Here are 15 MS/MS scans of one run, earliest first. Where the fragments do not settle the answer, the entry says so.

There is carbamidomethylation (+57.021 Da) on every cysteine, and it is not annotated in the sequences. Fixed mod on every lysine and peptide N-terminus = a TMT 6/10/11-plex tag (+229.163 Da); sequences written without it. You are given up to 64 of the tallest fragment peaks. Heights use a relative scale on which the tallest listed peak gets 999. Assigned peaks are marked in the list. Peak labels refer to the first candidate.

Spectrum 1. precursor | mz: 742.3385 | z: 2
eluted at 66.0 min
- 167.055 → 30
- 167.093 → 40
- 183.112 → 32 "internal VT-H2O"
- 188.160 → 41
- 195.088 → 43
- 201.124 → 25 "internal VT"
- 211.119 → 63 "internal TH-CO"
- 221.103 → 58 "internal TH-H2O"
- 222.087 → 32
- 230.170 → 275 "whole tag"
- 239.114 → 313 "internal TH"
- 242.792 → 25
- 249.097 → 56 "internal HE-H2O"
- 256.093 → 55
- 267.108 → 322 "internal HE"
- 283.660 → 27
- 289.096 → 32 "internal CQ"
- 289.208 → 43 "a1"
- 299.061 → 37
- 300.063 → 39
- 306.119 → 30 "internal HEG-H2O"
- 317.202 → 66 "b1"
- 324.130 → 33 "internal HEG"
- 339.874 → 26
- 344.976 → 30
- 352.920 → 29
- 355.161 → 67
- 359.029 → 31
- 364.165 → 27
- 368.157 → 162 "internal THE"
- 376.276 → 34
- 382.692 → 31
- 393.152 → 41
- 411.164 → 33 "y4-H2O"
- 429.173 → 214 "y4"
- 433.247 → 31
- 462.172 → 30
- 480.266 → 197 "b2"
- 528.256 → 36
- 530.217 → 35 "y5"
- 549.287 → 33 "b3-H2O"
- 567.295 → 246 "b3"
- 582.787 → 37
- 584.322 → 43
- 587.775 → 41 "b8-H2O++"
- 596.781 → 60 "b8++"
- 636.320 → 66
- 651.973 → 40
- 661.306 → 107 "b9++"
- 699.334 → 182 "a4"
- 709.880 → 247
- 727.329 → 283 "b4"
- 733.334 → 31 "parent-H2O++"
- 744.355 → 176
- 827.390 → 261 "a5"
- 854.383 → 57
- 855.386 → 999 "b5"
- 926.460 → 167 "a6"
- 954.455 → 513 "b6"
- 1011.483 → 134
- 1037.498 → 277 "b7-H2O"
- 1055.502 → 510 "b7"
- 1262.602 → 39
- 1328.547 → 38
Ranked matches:
* SYSCQVTHEGS	99%
Precursor mass error: +0.8 ppm | Share of listed intensity explained: 77%

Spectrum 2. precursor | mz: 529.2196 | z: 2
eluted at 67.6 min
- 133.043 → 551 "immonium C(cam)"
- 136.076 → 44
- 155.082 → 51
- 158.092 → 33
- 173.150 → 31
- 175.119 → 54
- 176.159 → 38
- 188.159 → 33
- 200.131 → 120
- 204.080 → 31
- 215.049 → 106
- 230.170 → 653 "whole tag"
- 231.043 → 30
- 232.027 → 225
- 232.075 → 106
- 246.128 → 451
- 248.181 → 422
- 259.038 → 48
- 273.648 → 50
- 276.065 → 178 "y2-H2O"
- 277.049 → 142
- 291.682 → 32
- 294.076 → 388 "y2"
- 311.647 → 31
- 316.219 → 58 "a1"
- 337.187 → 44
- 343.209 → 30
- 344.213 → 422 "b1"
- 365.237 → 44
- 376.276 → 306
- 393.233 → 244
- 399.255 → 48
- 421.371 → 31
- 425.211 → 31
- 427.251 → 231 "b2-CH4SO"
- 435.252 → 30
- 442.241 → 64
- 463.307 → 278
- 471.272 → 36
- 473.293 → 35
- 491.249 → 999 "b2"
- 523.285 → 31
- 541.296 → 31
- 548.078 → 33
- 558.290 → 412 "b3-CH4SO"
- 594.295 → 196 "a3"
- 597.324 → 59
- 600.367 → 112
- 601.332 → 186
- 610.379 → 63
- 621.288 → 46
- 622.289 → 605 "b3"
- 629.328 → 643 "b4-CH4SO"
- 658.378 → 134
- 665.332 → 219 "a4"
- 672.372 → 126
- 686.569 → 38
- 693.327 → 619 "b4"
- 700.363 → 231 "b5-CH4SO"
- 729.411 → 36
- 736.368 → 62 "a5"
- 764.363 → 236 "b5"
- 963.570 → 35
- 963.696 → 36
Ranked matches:
* NM(+15.99)MAACD	98%
Precursor mass error: +0.5 ppm | Share of listed intensity explained: 61%

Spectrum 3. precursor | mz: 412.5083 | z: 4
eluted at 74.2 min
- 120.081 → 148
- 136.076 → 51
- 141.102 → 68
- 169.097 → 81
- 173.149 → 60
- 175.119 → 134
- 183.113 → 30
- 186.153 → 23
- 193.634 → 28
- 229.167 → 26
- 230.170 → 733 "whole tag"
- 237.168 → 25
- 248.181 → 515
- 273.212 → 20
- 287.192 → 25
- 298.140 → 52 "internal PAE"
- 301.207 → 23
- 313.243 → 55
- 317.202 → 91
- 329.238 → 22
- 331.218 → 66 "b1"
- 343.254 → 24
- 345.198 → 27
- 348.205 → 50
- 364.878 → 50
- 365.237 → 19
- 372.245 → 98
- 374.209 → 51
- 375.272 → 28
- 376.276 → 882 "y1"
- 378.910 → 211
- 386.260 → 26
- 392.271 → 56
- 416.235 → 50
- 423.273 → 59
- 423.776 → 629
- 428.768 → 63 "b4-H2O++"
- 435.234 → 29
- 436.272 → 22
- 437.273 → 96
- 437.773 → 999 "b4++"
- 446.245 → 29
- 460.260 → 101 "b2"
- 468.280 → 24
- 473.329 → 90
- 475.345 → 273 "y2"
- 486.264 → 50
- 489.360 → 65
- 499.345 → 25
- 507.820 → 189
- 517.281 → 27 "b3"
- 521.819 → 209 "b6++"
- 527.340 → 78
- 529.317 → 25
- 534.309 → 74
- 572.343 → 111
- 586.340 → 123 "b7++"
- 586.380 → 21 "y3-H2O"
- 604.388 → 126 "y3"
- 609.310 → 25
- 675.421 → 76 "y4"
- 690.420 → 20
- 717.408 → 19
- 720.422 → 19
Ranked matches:
* TEGKPAEVK isolated at M+1	99%
Share of listed intensity explained: 50% | Source protein: Microtubule-associated protein 4 (MAP4, P27816) | Position in protein: 839-847

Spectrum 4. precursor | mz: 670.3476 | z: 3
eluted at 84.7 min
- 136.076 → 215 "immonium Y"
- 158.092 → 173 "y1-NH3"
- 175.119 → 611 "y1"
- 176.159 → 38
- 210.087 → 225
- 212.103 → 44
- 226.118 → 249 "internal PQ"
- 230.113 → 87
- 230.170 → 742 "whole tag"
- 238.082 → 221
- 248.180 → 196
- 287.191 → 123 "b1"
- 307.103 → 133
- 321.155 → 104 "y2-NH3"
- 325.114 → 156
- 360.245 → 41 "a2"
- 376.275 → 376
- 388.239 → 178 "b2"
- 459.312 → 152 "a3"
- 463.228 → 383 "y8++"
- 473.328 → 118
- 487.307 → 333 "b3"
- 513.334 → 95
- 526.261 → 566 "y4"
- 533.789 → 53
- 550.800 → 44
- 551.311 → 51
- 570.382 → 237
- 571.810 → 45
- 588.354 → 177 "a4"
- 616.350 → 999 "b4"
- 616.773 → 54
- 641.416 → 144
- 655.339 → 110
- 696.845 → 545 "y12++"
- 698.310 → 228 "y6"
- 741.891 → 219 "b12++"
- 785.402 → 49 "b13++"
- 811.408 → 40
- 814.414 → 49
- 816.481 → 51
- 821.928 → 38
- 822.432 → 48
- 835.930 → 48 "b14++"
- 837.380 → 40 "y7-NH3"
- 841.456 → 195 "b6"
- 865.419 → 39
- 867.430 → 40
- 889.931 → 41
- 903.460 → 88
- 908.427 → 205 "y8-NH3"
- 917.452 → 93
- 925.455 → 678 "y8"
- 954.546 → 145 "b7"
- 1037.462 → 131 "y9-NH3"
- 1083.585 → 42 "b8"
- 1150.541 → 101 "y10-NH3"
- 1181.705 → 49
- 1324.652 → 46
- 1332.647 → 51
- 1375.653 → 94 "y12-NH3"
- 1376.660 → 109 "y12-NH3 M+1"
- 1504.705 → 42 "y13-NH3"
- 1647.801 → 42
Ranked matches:
* GTVEPQLEARGDSTYR isolated at M+1	99%
Share of listed intensity explained: 72% | Source protein: Filamin-A (FLNA, P21333) | Position in protein: 428-443

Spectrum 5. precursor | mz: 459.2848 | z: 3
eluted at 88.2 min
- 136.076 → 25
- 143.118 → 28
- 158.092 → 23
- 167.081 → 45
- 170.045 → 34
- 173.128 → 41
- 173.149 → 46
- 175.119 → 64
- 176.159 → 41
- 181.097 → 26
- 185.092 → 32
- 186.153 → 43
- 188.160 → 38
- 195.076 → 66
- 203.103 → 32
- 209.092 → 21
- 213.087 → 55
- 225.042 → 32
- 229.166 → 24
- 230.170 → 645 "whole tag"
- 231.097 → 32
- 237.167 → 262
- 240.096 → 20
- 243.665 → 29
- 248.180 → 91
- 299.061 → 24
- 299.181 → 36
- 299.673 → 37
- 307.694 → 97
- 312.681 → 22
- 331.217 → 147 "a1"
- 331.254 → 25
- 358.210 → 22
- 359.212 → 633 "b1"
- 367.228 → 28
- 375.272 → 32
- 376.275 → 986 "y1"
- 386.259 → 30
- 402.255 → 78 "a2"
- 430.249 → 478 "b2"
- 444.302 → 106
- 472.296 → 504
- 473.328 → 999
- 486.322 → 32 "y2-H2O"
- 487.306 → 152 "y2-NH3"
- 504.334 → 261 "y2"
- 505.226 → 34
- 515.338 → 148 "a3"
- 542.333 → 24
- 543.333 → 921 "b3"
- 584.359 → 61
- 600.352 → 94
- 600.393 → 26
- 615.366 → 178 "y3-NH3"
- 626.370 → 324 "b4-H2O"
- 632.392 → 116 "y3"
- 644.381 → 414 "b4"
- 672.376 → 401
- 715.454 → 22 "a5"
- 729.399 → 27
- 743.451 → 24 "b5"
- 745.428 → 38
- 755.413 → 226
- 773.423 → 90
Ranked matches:
* EAITVQQK isolated at M+1	99%
Share of listed intensity explained: 57% | Source protein: Interleukin-1 receptor-associated kinase 4 (IRAK4, Q9NWZ3) | Position in protein: 116-123

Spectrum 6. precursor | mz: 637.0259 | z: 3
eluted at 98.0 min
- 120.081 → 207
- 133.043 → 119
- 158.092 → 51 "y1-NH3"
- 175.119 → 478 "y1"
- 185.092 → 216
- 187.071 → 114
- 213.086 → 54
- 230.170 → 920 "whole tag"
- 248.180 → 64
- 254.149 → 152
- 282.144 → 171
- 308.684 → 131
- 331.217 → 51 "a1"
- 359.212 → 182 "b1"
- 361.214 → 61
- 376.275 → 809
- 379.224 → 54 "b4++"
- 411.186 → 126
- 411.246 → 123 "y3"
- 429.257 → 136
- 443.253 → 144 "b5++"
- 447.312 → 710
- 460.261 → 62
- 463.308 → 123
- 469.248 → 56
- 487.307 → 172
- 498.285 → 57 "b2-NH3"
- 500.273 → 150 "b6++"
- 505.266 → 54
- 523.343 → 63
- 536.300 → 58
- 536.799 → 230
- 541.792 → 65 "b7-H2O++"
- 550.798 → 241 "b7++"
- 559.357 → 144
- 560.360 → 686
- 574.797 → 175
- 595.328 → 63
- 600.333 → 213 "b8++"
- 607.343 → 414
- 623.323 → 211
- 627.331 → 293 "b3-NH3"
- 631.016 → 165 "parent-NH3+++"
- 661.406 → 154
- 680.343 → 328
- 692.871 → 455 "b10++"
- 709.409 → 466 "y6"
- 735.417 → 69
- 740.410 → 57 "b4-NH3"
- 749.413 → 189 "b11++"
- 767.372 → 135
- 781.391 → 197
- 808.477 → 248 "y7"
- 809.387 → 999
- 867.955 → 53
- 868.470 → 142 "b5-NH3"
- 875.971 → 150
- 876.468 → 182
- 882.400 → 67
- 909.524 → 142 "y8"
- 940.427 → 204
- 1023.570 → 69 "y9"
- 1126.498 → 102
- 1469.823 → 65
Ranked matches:
* ERELQNTVANLHVR isolated at M+1	99%
Share of listed intensity explained: 37% | Source protein: Secretory carrier-associated membrane protein 2 (SCAMP2, O15127) | Position in protein: 103-116

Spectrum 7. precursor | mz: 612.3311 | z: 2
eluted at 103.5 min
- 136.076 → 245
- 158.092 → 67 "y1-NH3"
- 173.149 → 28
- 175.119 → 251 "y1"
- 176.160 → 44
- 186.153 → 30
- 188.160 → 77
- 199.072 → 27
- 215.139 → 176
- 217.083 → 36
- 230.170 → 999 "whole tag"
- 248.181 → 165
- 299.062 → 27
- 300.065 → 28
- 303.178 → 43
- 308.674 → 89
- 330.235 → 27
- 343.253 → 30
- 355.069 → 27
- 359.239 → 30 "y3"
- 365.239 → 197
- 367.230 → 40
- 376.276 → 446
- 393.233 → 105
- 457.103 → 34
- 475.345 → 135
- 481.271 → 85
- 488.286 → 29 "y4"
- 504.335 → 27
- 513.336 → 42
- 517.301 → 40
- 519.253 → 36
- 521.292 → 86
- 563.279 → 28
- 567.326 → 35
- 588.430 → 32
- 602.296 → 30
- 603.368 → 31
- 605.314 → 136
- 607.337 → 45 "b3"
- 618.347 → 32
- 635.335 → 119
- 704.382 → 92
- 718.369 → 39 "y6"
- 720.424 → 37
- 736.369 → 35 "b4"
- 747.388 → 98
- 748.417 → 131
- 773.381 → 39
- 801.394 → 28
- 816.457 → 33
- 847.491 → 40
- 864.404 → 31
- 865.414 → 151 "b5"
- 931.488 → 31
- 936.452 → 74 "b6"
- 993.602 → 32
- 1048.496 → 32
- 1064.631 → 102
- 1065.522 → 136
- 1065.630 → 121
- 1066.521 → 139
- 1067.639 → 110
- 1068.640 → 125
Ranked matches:
* FETEQ(+0.98)ALR	50%
* EEFTEALR	20%

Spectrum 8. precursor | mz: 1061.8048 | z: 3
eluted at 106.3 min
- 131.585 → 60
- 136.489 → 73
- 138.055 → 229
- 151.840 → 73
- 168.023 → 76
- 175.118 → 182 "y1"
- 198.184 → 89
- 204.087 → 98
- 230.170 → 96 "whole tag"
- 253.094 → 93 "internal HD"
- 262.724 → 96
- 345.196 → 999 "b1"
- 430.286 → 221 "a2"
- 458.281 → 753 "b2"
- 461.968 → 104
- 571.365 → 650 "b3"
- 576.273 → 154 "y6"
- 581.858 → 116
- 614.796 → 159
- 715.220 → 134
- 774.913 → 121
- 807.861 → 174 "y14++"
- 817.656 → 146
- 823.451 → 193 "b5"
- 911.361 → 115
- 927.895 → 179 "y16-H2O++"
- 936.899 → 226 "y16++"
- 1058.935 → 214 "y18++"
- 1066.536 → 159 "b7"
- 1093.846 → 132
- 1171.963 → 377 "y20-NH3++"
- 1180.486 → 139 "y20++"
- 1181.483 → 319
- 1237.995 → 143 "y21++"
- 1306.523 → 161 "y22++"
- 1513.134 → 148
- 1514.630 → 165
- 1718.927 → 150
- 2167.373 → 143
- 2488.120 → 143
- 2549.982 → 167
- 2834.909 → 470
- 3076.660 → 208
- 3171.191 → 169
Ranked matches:
* DLIHDQDEDEEEEEGQRFYAGGSER isolated at M+1	90%
Share of listed intensity explained: 57% | Source protein: NSFL1 cofactor p47 (NSFL1C, Q9UNZ2) | Position in protein: 77-101

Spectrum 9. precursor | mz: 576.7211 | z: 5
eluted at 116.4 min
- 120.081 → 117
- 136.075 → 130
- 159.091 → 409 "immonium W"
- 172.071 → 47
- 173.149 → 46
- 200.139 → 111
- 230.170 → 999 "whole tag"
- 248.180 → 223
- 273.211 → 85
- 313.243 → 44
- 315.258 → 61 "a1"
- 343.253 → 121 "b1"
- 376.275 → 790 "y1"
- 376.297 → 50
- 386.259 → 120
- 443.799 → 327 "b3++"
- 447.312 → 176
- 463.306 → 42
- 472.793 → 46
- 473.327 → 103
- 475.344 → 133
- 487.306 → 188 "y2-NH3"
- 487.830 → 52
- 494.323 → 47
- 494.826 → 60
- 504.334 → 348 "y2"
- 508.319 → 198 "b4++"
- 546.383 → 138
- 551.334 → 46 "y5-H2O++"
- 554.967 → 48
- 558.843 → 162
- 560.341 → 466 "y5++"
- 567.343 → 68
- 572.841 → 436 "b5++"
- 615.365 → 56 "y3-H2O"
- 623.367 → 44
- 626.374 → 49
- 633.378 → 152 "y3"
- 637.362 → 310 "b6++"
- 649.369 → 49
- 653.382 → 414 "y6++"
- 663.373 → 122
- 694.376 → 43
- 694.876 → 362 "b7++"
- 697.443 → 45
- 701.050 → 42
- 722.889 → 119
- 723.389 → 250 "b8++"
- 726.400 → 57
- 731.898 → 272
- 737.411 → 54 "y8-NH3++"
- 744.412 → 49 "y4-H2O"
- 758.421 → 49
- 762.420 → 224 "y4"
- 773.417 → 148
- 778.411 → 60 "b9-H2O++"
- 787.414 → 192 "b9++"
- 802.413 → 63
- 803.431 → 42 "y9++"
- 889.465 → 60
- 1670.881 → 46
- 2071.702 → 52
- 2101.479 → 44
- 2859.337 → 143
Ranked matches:
* LWKEEEDGQWKEEQK isolated at M+1	99%
Share of listed intensity explained: 65% | Source protein: Protein SEC13 homolog (SEC13, P55735) | Position in protein: 193-207

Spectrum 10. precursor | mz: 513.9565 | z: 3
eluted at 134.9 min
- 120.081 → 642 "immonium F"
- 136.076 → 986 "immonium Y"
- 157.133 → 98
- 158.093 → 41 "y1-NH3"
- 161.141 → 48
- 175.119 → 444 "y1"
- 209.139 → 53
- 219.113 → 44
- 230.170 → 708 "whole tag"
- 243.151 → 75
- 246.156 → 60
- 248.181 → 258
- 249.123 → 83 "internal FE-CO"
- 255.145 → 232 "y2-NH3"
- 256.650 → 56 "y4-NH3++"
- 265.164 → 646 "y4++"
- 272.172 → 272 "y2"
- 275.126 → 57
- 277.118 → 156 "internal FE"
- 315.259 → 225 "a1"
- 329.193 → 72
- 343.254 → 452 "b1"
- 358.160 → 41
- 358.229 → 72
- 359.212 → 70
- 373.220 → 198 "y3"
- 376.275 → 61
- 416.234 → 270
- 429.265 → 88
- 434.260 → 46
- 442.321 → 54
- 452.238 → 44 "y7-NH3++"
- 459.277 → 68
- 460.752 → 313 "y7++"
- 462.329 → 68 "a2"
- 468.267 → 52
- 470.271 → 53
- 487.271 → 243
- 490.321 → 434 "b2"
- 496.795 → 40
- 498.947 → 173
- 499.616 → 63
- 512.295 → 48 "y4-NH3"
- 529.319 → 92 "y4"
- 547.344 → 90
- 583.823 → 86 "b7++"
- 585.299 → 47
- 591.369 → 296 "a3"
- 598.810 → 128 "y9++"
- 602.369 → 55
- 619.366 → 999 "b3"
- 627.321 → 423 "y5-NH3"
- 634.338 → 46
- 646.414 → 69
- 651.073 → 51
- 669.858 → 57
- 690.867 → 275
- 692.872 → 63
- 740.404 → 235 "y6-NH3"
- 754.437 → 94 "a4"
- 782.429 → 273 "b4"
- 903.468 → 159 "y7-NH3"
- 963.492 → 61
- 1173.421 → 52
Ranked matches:
* IFEYLDRTPR isolated at M+1	99%
Share of listed intensity explained: 74% | Source protein: Antigen peptide transporter 1 (TAP1, Q03518) | Position in protein: 478-487

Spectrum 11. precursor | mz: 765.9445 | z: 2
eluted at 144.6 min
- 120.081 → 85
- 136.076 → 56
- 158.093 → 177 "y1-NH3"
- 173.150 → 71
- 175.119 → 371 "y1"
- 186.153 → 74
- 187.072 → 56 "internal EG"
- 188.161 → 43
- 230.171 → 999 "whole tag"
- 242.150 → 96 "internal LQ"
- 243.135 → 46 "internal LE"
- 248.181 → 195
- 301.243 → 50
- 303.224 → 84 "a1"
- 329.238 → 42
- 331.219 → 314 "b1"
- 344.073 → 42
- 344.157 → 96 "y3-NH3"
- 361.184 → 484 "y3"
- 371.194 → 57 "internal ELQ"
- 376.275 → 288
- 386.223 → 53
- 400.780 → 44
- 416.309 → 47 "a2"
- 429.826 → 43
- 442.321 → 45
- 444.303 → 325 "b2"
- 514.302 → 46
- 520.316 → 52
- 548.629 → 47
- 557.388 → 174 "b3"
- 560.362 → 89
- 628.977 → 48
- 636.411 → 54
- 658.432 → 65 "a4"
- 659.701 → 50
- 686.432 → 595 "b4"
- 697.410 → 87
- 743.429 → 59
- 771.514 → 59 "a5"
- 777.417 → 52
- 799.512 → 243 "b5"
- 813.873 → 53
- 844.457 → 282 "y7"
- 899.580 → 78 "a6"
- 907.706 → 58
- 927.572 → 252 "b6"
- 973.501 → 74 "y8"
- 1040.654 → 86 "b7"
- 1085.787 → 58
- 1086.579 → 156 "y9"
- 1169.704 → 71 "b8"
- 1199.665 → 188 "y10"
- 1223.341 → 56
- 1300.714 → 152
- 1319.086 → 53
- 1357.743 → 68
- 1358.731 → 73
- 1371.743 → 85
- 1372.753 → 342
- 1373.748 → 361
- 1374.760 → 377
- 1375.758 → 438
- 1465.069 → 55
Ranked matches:
* TLLELQLEGER isolated at M+1	99%
Share of listed intensity explained: 58% | Source protein: GRB10-interacting GYF protein 1 (GIGYF1, O75420) | Position in protein: 773-783

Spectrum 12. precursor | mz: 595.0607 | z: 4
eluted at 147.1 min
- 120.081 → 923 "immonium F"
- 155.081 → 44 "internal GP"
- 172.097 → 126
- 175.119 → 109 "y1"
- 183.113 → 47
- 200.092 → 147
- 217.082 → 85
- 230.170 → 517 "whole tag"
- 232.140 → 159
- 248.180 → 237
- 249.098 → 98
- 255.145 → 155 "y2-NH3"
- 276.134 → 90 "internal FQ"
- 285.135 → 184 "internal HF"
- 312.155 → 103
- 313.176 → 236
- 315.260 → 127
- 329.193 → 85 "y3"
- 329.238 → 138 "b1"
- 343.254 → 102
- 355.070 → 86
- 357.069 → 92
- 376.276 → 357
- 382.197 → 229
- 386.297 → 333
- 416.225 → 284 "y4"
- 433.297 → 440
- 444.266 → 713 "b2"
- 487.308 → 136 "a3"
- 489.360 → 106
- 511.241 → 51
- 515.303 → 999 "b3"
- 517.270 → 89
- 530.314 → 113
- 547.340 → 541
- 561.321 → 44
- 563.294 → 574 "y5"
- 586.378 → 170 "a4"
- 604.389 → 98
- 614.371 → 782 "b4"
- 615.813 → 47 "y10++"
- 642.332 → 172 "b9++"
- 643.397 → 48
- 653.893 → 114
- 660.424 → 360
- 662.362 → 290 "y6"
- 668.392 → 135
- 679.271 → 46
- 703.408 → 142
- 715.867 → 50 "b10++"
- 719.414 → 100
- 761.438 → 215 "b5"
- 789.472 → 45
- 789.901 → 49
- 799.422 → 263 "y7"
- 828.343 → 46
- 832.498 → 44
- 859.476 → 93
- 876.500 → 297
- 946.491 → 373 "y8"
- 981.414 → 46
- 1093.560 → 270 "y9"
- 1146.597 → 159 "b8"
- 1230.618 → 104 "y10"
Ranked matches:
* VDAVFQQEHFFHVFSGPR isolated at M+1	99%
Share of listed intensity explained: 58% | Source protein: Neutrophil collagenase (MMP8, P22894) | Position in protein: 424-441

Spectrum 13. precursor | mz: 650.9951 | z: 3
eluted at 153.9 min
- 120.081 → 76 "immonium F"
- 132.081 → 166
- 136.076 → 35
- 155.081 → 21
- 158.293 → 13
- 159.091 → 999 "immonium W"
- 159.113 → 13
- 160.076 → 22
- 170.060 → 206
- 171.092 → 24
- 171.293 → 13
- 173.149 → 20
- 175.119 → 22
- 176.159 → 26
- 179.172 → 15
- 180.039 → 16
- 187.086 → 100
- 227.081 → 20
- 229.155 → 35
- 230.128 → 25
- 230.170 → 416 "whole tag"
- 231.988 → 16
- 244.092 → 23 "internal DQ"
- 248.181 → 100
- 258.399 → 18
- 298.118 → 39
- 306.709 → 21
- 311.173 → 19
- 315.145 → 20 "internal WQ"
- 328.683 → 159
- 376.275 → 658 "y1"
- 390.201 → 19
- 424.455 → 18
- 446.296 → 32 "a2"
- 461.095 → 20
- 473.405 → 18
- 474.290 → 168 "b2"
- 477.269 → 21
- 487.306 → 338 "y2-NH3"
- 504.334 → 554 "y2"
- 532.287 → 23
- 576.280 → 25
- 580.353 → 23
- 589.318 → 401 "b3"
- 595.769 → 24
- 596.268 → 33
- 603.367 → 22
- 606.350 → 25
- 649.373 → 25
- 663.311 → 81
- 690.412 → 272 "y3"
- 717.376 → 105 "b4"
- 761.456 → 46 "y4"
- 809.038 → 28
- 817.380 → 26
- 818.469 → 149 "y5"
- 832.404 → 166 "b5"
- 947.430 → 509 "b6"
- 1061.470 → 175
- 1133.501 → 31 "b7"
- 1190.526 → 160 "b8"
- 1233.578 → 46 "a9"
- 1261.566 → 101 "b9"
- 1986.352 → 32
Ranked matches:
* PFDQDDWGAWQK	99%
Precursor mass error: -2.2 ppm | Share of listed intensity explained: 75% | Source protein: Alpha-enolase (ENO1, P06733) | Position in protein: 295-306

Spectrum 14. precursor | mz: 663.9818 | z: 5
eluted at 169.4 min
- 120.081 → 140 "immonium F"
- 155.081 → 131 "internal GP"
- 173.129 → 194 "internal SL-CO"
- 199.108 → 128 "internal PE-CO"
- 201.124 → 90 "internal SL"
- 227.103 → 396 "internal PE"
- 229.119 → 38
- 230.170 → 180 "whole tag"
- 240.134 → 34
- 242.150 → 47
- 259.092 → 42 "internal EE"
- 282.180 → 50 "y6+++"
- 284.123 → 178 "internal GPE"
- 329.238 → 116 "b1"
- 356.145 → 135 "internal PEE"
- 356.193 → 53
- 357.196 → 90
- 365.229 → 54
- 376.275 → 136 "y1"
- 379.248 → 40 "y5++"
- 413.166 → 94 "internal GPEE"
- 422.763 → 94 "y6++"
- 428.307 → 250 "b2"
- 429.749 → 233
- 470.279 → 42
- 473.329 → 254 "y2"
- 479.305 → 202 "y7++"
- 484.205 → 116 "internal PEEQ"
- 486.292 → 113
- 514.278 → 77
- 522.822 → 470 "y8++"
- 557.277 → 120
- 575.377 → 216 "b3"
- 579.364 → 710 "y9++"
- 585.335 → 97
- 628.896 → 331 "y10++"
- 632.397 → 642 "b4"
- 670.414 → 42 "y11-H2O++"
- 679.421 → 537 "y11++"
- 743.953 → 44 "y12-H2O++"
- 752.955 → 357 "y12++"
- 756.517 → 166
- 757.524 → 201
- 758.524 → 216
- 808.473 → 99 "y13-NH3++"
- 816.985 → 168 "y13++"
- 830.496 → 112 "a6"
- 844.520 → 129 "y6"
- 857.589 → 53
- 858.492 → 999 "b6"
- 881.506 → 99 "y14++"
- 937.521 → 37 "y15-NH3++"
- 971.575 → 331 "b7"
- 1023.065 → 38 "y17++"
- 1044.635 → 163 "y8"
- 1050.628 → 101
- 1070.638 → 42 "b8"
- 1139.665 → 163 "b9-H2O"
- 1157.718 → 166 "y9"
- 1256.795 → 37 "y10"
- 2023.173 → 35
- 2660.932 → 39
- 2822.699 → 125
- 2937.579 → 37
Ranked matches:
* VVFGPELVSLGPEEQFTVLSLSAGRPK isolated at M+1	99%
Share of listed intensity explained: 82% | Source protein: Major vault protein (MVP, Q14764) | Position in protein: 480-506

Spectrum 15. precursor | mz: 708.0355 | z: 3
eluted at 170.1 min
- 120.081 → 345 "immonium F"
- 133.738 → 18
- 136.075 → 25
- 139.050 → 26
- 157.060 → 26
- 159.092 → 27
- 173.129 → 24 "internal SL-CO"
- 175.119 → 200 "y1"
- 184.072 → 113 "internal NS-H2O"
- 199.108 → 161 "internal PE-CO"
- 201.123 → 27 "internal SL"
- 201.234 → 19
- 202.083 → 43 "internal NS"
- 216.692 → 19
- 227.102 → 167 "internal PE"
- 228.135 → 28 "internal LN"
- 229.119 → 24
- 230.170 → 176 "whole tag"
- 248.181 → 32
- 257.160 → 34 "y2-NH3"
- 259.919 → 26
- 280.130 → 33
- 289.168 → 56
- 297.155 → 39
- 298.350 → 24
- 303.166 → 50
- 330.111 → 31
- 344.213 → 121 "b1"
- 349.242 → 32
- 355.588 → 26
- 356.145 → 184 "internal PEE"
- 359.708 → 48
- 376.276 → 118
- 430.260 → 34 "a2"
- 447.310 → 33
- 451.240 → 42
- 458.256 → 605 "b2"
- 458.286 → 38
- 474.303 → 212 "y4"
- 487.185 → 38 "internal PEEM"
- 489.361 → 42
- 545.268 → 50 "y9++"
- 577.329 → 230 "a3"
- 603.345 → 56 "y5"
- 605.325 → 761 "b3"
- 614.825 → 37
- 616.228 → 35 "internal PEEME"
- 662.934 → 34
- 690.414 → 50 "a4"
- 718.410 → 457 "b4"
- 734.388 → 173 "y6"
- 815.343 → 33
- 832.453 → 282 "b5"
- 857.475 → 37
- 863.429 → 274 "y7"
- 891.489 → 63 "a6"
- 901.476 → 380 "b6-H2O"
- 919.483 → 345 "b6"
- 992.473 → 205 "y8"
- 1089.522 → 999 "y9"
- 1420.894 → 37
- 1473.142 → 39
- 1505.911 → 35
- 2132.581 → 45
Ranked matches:
* NNFLNSLPEEMESLVR isolated at M+1	99%
Share of listed intensity explained: 86% | Source protein: Leucine-rich repeat-containing protein 40 (LRRC40, Q9H9A6) | Position in protein: 481-496

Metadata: Origin (species): Homo sapiens. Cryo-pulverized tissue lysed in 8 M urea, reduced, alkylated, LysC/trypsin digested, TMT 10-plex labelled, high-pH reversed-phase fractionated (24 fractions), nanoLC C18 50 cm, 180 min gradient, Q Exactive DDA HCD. Sample conditions: material: lung tissue; clinical group: never-smoker lung adenocarcinoma without EGFR or ALK alteration; extract: tryptic peptides, high-pH reversed-phase fraction, global proteome; fraction: 12. Enzymatic digestion was performed using trypsin. Spectra were acquired by HCD fragmentation; the instrument was Q Exactive.